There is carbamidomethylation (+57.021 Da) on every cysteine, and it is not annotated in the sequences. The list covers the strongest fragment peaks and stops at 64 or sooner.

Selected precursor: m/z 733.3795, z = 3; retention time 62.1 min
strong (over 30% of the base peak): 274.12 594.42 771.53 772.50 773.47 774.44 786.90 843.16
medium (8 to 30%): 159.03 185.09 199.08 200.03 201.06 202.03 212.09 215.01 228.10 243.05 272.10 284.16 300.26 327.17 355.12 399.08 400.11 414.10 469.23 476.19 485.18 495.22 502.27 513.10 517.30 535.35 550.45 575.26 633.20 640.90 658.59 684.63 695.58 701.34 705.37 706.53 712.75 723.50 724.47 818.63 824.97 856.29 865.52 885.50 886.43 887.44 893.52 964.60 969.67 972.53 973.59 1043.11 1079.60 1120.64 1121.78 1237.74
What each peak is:
185.09 → y3++ +TIK[Label:13C(6)15N(2)]
594.42 → y5+ +PQ
640.90 → y10++
705.37 → y11++ +E
786.90 → y12++ +Y
1043.11 → y16++
300.26 → b2+ +IW
414.10 → b3+ +N
513.10 → b4+ +V
495.22 → b4-H2O+
771.53 → b6-H2O+
772.50 → b6-NH3+
272.10 → a2+
159.03 → Imm-W
Call: IWNVIYEENCFK[Label:13C(6)15N(2)]PQTIK[Label:13C(6)15N(2)] [99%]
Modified residues: a heavy SILAC label on K12 and a heavy SILAC label on K17
Formula: C89[13C]12H152N20[15N]4O28S
Bonds covered: 9 of 16
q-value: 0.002
Residues whose order the peaks leave open: E8-K12, P13-Q14, T15-K17

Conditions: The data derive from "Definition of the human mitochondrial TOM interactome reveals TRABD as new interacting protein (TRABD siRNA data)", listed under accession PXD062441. Source species: Homo sapiens. SILAC-labelled HEK293 Flp-In T-REx cells, siRNA knockdown for 72 h, equal lysate amounts mixed, urea lysis, reduction/alkylation, tryptic in-solution digestion; Vanquish Neo UHPLC coupled to Orbitrap Ascend Tribrid. Sample conditions: strain: HEK293 Flp-In T-REx; material: whole cell lysate; medium: SILAC DMEM high glucose with 10% dialyzed FBS; time: 72 h after siRNA transfection; silac mix: TRABD siRNA versus non-targeting siRNA. Proteins were cut into peptides with trypsin. These are HCD spectra acquired on Orbitrap Ascend. Fragment masses are of low resolution, good to about 0.5 m/z.